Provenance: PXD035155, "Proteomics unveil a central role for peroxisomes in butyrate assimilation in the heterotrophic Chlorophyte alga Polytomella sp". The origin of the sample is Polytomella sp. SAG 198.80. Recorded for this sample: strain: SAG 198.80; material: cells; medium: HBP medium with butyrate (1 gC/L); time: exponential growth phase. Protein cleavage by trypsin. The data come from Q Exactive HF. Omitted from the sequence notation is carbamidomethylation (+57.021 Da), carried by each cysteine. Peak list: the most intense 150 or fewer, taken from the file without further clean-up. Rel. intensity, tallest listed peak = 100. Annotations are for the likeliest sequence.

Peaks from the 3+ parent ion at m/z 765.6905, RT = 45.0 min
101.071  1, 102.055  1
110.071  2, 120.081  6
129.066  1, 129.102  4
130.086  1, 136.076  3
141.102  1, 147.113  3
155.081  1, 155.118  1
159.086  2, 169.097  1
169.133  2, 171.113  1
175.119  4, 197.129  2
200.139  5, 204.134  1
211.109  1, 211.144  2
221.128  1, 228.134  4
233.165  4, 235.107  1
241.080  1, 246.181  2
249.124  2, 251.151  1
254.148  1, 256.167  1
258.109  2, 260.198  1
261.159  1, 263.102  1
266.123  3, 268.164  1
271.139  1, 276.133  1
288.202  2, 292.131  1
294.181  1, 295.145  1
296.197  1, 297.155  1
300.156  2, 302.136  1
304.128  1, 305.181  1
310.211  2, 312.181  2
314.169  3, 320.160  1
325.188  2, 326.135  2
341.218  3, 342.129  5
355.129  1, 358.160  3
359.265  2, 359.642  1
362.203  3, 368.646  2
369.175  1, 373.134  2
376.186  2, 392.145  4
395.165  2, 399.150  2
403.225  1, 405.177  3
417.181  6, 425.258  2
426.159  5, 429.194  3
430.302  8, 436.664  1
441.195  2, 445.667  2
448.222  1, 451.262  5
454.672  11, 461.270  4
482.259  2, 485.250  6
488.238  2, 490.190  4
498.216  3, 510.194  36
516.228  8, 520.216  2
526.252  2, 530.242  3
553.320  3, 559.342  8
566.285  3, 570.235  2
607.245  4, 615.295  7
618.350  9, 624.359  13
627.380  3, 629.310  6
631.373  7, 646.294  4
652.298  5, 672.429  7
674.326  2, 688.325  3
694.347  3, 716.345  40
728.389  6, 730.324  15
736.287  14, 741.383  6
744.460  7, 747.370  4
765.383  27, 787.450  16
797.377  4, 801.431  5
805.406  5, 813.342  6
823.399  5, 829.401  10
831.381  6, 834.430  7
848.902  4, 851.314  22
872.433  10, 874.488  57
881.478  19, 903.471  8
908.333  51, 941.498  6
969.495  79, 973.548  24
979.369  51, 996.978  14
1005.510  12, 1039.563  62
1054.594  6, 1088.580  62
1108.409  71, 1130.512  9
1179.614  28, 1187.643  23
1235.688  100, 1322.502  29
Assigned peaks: 147.11 y1 +K | 246.18 y2 +V | 359.27 y3 +L | 430.30 y4 +A | 559.34 y5 +E | 672.43 y6 +I | 787.45 y7 +D | 874.49 y8 +S | 973.55 y9 +V | 1088.58 y10 +D | 1187.64 y11 +V | 266.12 b2 +HQ | 395.17 b3 +E | 510.19 b4 +D | 607.25 b5 +P | 304.13 b5++ | 736.29 b6 +E | 368.65 b6++ | 851.31 b7 +D | 426.16 b7++ | 908.33 b8 +G | 454.67 b8++ | 979.37 b9 +A | 490.19 b9++ | 1108.41 b10 +E | 1322.50 b12 +VD | 129.10 y1-H2O | 130.09 y1-NH3 | 359.64 b6-H2O++ | 445.67 b8-H2O++ | 129.07 internal GA | 258.11 internal QE | 300.16 internal AEV | 302.14 internal DVS | 314.17 internal VDV | 342.13 internal EDP | 358.16 internal DIE | 373.13 internal QED | 399.15 internal PEDG | 429.19 internal DIEA | 101.07 immonium Q | 102.06 immonium E | 110.07 immonium H
Candidate sequences:
1) HQEDPEDGAEVDVSDIEALVK (secure)
Modifications: none; Chemical formula: C96H151N25O40; Precursor mass error: -2.3 ppm; Share of listed intensity explained: 43%; Measured neutral mass: 2294.050 Da; Order not fixed by the main ion series: H1-Q2